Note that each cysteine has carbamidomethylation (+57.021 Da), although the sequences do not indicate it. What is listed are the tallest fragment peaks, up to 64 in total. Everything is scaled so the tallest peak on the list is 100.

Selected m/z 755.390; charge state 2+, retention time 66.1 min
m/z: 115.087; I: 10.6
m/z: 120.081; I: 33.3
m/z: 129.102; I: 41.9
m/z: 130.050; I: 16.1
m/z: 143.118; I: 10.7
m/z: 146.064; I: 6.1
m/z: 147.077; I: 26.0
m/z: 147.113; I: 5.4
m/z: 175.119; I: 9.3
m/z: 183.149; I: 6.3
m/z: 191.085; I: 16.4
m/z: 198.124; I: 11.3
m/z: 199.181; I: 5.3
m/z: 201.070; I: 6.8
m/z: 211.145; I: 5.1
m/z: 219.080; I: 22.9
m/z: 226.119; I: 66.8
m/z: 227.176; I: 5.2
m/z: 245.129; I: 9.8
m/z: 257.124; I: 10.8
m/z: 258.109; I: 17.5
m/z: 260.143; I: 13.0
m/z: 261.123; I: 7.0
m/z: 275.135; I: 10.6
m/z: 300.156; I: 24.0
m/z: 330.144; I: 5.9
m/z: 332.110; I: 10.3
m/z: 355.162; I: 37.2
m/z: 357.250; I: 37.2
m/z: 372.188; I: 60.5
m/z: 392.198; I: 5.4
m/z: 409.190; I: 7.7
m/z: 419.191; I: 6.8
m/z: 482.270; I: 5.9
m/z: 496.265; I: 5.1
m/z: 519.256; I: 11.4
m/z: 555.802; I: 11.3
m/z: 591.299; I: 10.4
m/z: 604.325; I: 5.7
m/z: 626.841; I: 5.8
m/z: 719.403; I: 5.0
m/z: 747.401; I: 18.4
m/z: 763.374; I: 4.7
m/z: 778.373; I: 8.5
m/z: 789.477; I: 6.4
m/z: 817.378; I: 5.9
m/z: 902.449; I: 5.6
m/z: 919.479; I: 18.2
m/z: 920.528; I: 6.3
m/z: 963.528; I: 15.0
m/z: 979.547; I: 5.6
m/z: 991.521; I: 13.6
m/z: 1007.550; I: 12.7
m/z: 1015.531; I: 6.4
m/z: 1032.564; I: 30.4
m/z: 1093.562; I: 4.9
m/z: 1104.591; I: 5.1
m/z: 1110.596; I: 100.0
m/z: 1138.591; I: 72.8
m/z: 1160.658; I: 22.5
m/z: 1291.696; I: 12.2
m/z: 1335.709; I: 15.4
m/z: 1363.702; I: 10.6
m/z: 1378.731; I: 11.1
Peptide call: MSMKIRPFFPQQ
Assignment confidence: high
Other candidates: none
PTMs: none | Calculated mass: 1508.7632 Da | Bonds covered: 10 of 11 | Neutral mass: 1508.765 Da | Order not shown by the fragments: P7-F8
Ion assignments:
- 120.081: imm. F
- 130.050: y1-17
- 147.077: y1
- 191.085: a2
- 198.124: int(PQ-28)
- 201.070: b2-18
- 219.080: b2
- 226.119: int(PQ)
- 245.129: int(PF)
- 257.124: y2-18
- 258.109: y2-17
- 260.143: int(MK)
- 275.135: y2
- 332.110: b3-18
- 355.162: y3-17
- 372.188: y3
- 392.198: int(PFF)
- 496.265: b8^2
- 519.256: y4
- 591.299: b5
- 719.403: a6
- 747.401: b6
- 763.374: y6
- 902.449: y7-17
- 919.479: y7
- 963.528: a8
- 991.521: b8
- 1015.531: y8-17
- 1032.564: y8
- 1110.596: a9
- 1138.591: b9
- 1160.658: y9
- 1291.696: y10
- 1335.709: a11
- 1363.702: b11
- 1378.731: y11

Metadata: The sample under study is from Homo sapiens. Recorded for this sample: clinical group: histologically normal; time: adult; material: gallbladder; extract: basic reversed-phase peptide fractionation; method: basic reversed-phase fractionation, LTQ Orbitrap Elite; fraction: 05. Fragmentation | HCD.